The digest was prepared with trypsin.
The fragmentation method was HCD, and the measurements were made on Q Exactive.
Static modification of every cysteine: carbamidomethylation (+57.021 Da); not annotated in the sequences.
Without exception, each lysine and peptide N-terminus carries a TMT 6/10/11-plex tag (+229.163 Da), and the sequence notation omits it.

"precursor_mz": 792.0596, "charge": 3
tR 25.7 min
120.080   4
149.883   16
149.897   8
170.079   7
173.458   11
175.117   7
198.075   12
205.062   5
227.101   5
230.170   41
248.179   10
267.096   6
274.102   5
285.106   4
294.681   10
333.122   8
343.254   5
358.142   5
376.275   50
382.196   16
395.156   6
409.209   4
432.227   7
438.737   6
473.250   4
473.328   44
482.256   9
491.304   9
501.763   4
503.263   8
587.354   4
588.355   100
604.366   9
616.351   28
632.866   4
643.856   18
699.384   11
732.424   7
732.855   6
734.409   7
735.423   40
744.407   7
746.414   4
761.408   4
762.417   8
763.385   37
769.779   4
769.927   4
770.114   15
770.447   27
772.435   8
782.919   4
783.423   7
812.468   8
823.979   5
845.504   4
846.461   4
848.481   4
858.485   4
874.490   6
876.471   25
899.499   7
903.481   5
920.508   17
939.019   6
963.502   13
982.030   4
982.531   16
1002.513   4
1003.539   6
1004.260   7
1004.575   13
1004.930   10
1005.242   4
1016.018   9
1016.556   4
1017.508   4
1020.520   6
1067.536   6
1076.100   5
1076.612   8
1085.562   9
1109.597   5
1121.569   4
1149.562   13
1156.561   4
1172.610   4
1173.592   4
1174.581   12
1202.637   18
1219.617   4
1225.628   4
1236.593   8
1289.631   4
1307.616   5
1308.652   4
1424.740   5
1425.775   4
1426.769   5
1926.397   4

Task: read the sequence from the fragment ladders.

With a charge of 3+, the precursor at m/z 792.0596 amounts to 2373.157 Da as a neutral molecule.

y-ion ladder, read starting at the C-terminus, from H2O plus a proton (19.018):
y1 376.275: +357.257 = K(+229.16)
y2 491.304: +115.029 = D
y3 588.355: +97.051 = P
y4 735.423: +147.068 = F
y6 920.508: +185.085 = a mass that would fit A + N, or G + Q
y7 1067.536: +147.028 = M(+15.99)
What remains between the final y ion and the whole peptide (MH+)? 1306.63 = an unresolved gap

b series, N-terminal end first, starting from the mass of a proton (1.007):
b2 432.227: +431.220 = a mass that would fit D + S, after taking off the terminal +229.16
b3 503.263: +71.036 = A
b4 616.351: +113.088 = L/I
b5 763.385: +147.034 = M(+15.99)
b6 876.471: +113.086 = L/I
b7 963.502: +87.031 = S
b8 1020.520: +57.018 = G
b9 1149.562: +129.042 = E
b10 1236.593: +87.031 = S

Across the two ladders, b 1236.593 to the complement of y 1067.536: 71.04 = A

The steps fix <431.220>ALM(ox)LSGESAM(ox)<185.085>FPDK, where a mass stands for residues that they leave open. I and L are not distinguished.

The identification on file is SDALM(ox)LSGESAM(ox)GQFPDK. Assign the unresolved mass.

Gap 431.220 -> (tmt)-SD (431.222)
Gap 185.085 -> GQ (185.080)
Total: 2373.160 Da calculated, 2373.157 Da from the precursor.

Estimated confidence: very strong
Peak labels: {"376.275": "y(1)", "491.304": "y(2)", "588.355": "y(3)", "294.681": "y(3)^2", "735.423": "y(4)", "920.508": "y(6)", "1067.536": "y(7)", "432.227": "b(2)", "503.263": "b(3)", "616.351": "b(4)", "763.385": "b(5)", "876.471": "b(6)", "963.502": "b(7)", "1020.520": "b(8)", "1149.562": "b(9)", "1236.593": "b(10)", "846.461": "y(5)-17", "903.481": "y(6)-17", "1003.539": "y(7)-64", "699.384": "b(5)-64", "812.468": "b(6)-64", "899.499": "b(7)-64", "1002.513": "b(8)-18", "1085.562": "b(9)-64", "1289.631": "b(11)-18", "1121.569": "a(9)", "205.062": "internal M(ox)G", "274.102": "internal SGE", "333.122": "internal M(ox)GQ", "120.080": "immonium F", "230.170": "cleaved tag"}